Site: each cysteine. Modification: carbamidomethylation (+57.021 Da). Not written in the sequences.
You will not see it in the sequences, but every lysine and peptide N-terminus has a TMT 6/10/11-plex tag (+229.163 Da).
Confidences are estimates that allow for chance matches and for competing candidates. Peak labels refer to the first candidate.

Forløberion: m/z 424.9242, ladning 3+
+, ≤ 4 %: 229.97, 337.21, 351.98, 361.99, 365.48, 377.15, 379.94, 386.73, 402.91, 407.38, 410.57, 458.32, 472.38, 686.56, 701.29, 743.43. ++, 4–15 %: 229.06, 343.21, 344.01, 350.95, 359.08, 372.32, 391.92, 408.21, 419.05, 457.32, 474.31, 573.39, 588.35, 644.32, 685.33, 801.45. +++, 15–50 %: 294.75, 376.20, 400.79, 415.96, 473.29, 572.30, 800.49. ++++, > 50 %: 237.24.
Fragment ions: 376.20 y1+, 572.30 y3+, 685.33 y4+, 343.21 y4++, 415.96 b2+, 588.35 b4+, 294.75 b4++, 701.29 b5+, 237.24 y2++ or b3++, 400.79 y5++ or b6++, 473.29 y2+ or b3+, 800.49 y5+ or b6+, 419.05 p-H2O+++, 377.15 y1+ iso1, 573.39 y3+ iso1
First choice: GEGDIVPK, 95%
Formula: C51[13C]8H99N11[15N]2O17
Precursor error: +1.3 ppm
Intensity explained: 74%
Backbone bonds with an ion: 4 of 7
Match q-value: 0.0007
Peptide ends: one end was not made by the enzyme

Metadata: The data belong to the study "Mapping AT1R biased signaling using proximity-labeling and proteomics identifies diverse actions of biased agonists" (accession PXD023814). The biological source of the sample is Homo sapiens. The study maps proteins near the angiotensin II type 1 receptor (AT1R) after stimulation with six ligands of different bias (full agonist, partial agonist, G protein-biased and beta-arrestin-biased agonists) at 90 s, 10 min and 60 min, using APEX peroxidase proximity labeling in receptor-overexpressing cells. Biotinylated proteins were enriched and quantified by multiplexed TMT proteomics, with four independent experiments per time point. Recorded for this sample: material: cells (streptavidin-enriched proximity-labeled proteins); genotype: doxycycline-inducible AT1R-APEX overexpression; extract: biotin-streptavidin enrichment; method: TMT multiplexed labeling, Orbitrap. Protease used: trypsin. Acquired with CID fragmentation. Expect fragment mass errors of up to 0.5 m/z.